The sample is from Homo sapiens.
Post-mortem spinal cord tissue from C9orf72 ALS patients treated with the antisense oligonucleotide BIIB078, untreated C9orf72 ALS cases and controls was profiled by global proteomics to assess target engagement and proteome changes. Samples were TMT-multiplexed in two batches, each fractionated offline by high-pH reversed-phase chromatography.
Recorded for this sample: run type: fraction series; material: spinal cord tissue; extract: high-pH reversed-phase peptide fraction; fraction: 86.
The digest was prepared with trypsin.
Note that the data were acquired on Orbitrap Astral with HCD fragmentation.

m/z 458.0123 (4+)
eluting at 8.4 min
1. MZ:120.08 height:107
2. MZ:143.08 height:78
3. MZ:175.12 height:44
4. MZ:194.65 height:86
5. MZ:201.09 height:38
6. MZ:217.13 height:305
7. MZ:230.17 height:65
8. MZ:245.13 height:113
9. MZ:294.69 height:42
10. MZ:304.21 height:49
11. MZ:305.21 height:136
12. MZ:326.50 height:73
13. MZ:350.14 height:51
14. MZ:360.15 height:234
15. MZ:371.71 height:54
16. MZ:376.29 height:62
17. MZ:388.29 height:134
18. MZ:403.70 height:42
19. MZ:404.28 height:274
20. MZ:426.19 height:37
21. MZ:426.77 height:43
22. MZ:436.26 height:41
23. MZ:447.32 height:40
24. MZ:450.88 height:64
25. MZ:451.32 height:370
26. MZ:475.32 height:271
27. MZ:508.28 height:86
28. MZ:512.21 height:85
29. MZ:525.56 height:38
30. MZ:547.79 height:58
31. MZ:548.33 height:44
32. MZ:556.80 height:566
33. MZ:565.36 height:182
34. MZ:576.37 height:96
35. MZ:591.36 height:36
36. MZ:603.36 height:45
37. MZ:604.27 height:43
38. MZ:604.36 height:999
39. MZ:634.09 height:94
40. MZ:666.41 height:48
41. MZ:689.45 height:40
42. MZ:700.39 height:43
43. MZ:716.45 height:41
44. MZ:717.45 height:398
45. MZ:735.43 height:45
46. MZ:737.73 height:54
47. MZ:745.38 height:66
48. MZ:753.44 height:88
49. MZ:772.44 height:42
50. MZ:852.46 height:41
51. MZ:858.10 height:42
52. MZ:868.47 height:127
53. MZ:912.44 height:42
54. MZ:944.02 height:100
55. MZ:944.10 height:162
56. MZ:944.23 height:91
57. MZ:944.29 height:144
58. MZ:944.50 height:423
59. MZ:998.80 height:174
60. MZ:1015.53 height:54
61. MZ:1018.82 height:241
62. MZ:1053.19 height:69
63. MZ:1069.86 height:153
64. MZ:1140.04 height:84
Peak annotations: 604.36: b3 | 556.80: y7^2 | 717.45: b4 | 451.32: y1 | 217.13: int(PF-CO) | 404.28: b1 | 475.32: b2 | 360.15: int(PFN[+0.9840]) | 565.36: y2 | 305.21: intact tag | 868.47: y5 | 245.13: int(PF) | 120.08: imm(F) | 576.37: a3 | 753.44: y4 | 508.28: y6^2 | 376.29: a1 | 547.79: y7-H2O^2 | 1015.53: y6 | 350.14: int(FN[+0.9840]S) | 666.41: y3 | 735.43: y4-H2O | 548.33: y2-NH3 | 447.32: a2 | 689.45: a4
Candidate: [+304.2071]-VAEIPFN[+0.9840]STNK[+304.2071]
How sure: confident
Runners-up: none
Modified residues: a TMTpro tag on the N-terminus, deamidation on N7 and a TMTpro tag on K11 | Chemical formula: C70[13C]14H135N15[15N]4O25 | Theoretical neutral mass: 1828.0228 Da | Precursor error: -1.5 ppm | Matched intensity: 60% | Cleavages seen: 10 of 10 | Measured neutral mass: 1828.020 Da | Residues whose order the peaks leave open: none